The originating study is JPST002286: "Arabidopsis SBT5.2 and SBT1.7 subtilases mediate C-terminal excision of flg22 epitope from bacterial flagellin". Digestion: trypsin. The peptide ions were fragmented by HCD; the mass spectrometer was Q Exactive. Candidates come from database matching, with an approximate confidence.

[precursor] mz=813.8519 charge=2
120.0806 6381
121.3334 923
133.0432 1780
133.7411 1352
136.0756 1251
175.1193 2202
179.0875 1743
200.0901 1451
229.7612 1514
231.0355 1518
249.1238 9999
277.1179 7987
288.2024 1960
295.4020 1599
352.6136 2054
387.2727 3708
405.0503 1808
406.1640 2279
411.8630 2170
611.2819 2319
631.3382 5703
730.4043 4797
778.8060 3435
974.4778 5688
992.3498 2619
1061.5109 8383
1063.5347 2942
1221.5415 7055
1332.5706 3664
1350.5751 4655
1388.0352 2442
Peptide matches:
* FEEC[Carbamidomethyl]SDEVEDVLR, 99%
Formula: C67H103N17O28S
Error: +0.8 ppm
Share of listed intensity explained: 73%
Observed mass: 1625.689 Da
Stretches of unproven order: F1-E2, D6-E7, E9-D10
Ion assignments:
120.0806 6381 "F immonium"
121.3334 923 "?"
133.0432 1780 "C(cam) immonium"
133.7411 1352 "?"
136.0756 1251 "?"
175.1193 2202 "y1+"
179.0875 1743 "?"
200.0901 1451 "?"
229.7612 1514 "?"
231.0355 1518 "?"
249.1238 9999 "a2+"
277.1179 7987 "b2+"
288.2024 1960 "y2+"
295.4020 1599 "?"
352.6136 2054 "?"
387.2727 3708 "y3+"
405.0503 1808 "?"
406.1640 2279 "b3+"
411.8630 2170 "?"
611.2819 2319 "y10++"
631.3382 5703 "y5+"
730.4043 4797 "y6+"
778.8060 3435 "?"
974.4778 5688 "y8+"
992.3498 2619 "?"
1061.5109 8383 "y9+"
1063.5347 2942 "?"
1221.5415 7055 "y10+"
1332.5706 3664 "y11-H2O+"
1350.5751 4655 "y11+"
1388.0352 2442 "?"